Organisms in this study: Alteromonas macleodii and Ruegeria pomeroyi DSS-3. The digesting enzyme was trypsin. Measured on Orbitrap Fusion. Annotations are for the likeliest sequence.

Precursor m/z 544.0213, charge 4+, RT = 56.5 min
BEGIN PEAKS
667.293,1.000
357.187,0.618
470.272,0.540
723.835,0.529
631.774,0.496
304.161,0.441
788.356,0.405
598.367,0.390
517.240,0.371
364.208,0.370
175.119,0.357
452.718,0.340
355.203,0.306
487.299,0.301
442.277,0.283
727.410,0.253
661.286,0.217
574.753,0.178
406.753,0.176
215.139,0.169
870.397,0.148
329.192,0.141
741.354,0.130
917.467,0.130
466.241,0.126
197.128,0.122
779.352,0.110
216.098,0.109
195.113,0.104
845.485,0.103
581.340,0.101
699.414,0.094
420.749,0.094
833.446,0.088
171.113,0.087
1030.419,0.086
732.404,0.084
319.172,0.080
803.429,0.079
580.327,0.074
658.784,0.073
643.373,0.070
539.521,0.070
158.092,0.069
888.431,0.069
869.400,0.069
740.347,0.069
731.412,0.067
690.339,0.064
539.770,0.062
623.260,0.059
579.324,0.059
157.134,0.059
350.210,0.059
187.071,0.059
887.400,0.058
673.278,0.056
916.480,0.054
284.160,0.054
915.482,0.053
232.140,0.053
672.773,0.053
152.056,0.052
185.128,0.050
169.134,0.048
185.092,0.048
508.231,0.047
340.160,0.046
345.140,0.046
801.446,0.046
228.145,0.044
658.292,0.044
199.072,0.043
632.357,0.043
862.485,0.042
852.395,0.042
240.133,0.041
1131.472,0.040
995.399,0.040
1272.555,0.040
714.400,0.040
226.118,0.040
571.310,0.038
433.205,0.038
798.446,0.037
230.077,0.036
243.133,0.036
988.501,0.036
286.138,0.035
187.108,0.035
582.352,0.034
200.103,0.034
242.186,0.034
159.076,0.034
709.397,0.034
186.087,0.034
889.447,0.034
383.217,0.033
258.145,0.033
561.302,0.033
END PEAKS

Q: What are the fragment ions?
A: y1+ = 175.119, y2+ = 304.161, y3+ = 433.205, y7++ = 452.718, y8++ = 517.240, y9++ = 574.753, y10++ = 631.774, y11++ = 667.293, y12++ = 723.835, y13++ = 788.356, y14++ = 852.395, b2+ = 228.145, b3+ = 357.187, b4+ = 470.272, b5+ = 598.367, b6+ = 727.410, b6++ = 364.208, b7++ = 420.749, y1-NH3+ = 158.092, y7-NH3+ = 887.400, y8-H2O++ = 508.231, y9-NH3+ = 1131.472, y10-NH3++ = 623.260, y11-H2O++ = 658.292, y11-NH3++ = 658.784, y13-H2O++ = 779.352, b3-NH3+ = 340.160, b5-NH3+ = 581.340, b6-H2O+ = 709.397, b6-H2O++ = 355.203, a3+ = 329.192, a4+ = 442.277, a6+ = 699.414, prec-H2O++++ = 539.521, prec-NH3++++ = 539.770, internal-IA-CO = 157.134, internal-IA = 185.128, internal-AN = 186.087, internal-EL-CO = 215.139, internal-ND = 230.077, internal-KE-H2O = 240.133, internal-LK = 242.186, internal-EL = 243.133, internal-KE = 258.145

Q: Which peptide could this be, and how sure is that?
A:
#1 RAELKEIANDESRPMEER (99%)

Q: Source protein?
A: Small ribosomal subunit protein uS14 (rpsN, Q5LW45, Ruegeria pomeroyi), residues 24 to 41.

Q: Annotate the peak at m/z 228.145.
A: The m/z 228.145 peak is b2+, meaning the first 2 residues (RA), charge 1+.

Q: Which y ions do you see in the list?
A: y1, y2, y3, y7, y8, y9, y10, y11, y12, y13 and y14.